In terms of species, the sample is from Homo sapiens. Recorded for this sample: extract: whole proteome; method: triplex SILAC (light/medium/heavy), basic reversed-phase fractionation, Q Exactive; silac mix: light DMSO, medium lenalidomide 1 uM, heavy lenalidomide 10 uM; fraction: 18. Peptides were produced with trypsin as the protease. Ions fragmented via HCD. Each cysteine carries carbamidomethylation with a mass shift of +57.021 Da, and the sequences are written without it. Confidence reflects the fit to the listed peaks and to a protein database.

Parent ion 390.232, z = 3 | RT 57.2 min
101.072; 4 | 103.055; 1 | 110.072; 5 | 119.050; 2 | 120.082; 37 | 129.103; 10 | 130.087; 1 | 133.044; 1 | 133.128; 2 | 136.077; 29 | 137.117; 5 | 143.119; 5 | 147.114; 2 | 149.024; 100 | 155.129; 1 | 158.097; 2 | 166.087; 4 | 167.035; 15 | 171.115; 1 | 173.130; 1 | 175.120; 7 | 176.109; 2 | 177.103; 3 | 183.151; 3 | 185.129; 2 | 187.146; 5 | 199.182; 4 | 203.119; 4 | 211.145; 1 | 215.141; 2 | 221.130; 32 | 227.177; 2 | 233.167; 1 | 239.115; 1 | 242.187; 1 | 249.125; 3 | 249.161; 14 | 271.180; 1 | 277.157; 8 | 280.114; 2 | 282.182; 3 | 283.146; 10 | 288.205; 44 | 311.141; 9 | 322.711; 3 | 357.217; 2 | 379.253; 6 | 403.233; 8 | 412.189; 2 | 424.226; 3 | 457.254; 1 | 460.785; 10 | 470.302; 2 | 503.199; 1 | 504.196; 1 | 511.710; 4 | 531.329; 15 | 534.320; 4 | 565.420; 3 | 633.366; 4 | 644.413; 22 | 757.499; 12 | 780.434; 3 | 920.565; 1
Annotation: 120.08 immonium F | 136.08 immonium Y | 175.12 y1 | 199.18 int(LI-CO) | 221.13 a2 | 227.18 int(LI) | 242.19 int(IK) | 249.13 b2 | 249.16 int(YL-CO) | 271.18 y2-NH3 | 277.16 int(YL) | 283.15 int(FY-CO) | 288.21 y2 | 311.14 int(FY) | 322.71 y5²⁺ | 357.22 int(IKD) | 379.25 y6²⁺ | 403.23 y3 | 412.19 b3 | 424.23 int(FYL) | 460.79 y7²⁺ | 470.30 int(LIKD) | 531.33 y4 | 534.32 y8²⁺ | 644.41 y5 | 757.50 y6 | 920.57 y7
Peptide: TFYLIKDIR - secure
PTMs: none
Calculated mass: 1167.6652 Da
Source protein: Pescadillo homolog (PES1, O00541)
Taxon: Homo sapiens
Observed mass: 1167.674 Da
Order taken from the database: none